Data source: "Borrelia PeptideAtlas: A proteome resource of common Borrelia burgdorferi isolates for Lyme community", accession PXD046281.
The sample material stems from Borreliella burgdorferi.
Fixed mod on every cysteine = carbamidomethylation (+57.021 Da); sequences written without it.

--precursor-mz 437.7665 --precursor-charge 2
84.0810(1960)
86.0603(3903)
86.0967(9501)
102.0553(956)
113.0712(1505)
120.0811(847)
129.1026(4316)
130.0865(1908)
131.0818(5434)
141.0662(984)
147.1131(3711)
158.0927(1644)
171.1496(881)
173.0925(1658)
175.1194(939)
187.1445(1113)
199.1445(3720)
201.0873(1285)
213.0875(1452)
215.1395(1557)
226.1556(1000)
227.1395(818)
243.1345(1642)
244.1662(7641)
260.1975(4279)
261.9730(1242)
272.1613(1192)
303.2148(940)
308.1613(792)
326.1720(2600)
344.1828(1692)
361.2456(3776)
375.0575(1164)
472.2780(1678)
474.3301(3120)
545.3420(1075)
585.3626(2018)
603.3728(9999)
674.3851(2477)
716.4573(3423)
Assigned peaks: 147.1131 (y1), 260.1975 (y2), 361.2456 (y3), 474.3301 (y4), 603.3728 (y5), 272.1613 (b2), 129.1026 (y1-H2O), 130.0865 (y1-NH3), 585.3626 (y5-H2O), 244.1662 (a2), 187.1445 (internal IT-CO), 215.1395 (internal IT), 243.1345 (internal EI), 326.1720 (internal TEI-H2O), 344.1828 (internal TEI), 84.0810 (imm K-NH3), 86.0967 (imm L/I), 102.0553 (imm E)
Match: (ac)-KTEITIK
Chance of being right: 99%
Modified residues: acetylation on the N-terminus; Theoretical neutral mass: 873.5171 Da; Explained intensity: 62%; Order taken from the database: K1-T2